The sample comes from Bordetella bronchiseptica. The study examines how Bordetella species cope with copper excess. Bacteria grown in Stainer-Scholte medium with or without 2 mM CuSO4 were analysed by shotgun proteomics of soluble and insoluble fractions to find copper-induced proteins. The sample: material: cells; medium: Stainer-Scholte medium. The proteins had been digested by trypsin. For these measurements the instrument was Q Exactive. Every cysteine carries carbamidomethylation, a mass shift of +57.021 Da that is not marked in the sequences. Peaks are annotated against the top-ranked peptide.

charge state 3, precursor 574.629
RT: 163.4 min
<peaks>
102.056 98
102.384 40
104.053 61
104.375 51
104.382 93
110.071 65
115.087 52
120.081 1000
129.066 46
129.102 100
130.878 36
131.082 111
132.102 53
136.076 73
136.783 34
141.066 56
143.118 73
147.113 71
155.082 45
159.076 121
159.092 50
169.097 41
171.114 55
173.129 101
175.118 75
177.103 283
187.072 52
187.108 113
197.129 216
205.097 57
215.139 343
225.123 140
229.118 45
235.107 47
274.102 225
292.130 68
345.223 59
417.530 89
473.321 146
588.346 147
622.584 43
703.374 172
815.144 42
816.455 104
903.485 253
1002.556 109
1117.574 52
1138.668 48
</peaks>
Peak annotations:
y1	147.113
y4	473.321
y5	588.346
y6	703.374
y7	816.455
y8	903.485
y9	1002.556
y10	1117.574
y1-H2O	129.102
b2-H2O	225.123
a1	102.056
a2	215.139
int SA-CO	131.082
int SA-H2O	141.066
int LG-CO	143.118
int SA	159.076
int VS-H2O	169.097
int LG	171.114
int GF-CO	177.103
int AD	187.072
int VS	187.108
int GF	205.097
int ID	229.118
int FS	235.107
int SAD	274.102
int GFS	292.130
immonium F	120.081
Candidate: ELGFSADVSIDDGLRK
Chance of being right: 0.99
Next best: n/a
Molecular formula: C74H120N20O27 | Share of listed intensity explained: 75% | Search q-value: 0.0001 | Observed mass: 1720.865 Da